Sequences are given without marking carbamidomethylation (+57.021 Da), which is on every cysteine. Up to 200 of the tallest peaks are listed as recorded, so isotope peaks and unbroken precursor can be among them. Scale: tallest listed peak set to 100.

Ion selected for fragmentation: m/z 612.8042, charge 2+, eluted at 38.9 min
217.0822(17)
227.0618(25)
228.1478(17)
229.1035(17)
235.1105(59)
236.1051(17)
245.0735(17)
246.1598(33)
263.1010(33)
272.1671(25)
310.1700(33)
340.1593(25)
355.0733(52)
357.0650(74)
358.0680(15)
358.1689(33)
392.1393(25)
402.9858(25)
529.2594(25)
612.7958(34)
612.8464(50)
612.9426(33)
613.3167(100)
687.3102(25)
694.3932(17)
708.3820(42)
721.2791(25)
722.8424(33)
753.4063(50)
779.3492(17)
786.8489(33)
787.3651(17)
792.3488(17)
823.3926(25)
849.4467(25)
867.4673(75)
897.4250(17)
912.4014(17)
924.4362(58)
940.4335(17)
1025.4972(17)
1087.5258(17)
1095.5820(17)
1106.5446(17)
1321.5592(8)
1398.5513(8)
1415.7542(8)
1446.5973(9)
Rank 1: EDINTQLTYK
Certainty: probable
Close rivals: none in contention
PTMs: none
Precursor error: -7.8 ppm
Intensity explained: 20%
Cleavages seen: 5 of 9
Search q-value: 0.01
Observed mass: 1223.594 Da
Order not shown by the fragments: T5-T8, Y9-K10
Peak identities: 217.0822 a2, 227.0618 b2-H2O, 245.0735 b2, 310.1700 y2, 753.4063 y6, 849.4467 y7-H2O, 867.4673 y7, 897.4250 b8-H2O, 1095.5820 y9

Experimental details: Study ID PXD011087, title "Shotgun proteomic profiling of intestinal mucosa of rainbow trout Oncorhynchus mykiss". Biological source: Oncorhynchus mykiss. Posterior intestinal mucosa scraped, pooled from 3 fish, lysed in urea/thiourea/CHAPS buffer, FASP digestion with trypsin/Lys-C, iRT peptides spiked; microflow C18 LC on TripleTOF 5600+, information-dependent acquisition (Top-40) for library, SWATH for quantification. Sample conditions: material: posterior intestinal mucosa; treatment: mock exposure (sterile tryptic soya broth); time: 3 days post exposure; extract: FASP tryptic digest. The sample was digested using trypsin. The peptides were measured on TripleTOF 5600.